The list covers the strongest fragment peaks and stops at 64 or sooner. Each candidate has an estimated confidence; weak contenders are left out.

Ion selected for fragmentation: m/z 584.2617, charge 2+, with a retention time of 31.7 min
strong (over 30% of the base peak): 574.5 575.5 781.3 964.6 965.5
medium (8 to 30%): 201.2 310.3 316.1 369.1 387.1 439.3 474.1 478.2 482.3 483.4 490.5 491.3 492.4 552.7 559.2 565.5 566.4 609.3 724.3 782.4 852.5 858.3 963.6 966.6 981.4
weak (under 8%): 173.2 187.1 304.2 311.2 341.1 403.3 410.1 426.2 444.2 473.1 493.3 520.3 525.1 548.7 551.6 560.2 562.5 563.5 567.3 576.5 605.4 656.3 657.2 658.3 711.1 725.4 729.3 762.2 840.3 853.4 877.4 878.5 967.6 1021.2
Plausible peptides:
1. ADEAGDGLEYK (99%)
Mods: none; Elemental formula: C49H74N12O21; Monoisotopic mass: 1166.5091 Da; Mass error: -0.3 ppm; Explained intensity: 41%; From protein: Listeria/Bacterioides repeat-containing protein (SAMN02745229_03511, A0A1M6DFM6); Location: 667-677; Order not shown by the fragments: G7-L8, Y10-K11
Peak identities: 187.1 [b2] | 310.3 [y2] | 316.1 [b3] | 369.1 [b4-H2O] | 387.1 [b4] | 426.2 [b5-H2O] | 439.3 [y3] | 444.2 [b5] | 482.3 [y9-H2O++] | 491.3 [y9++] | 548.7 [y10++] | 559.2 [b6] | 560.2 [b6 isotope] | 609.3 [y5] | 711.1 [b8-H2O] | 724.3 [y6] | 725.4 [y6 isotope] | 729.3 [b8] | 781.3 [y7] | 782.4 [y7 isotope] | 840.3 [b9-H2O] | 852.5 [y8] | 853.4 [y8 isotope] | 858.3 [b9] | 981.4 [y9]

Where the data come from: Conditions of this sample: medium: YCFA medium. Proteins were digested with trypsin. Fragmentation type: CID. The fragment scans are low resolution (about ±0.5 m/z).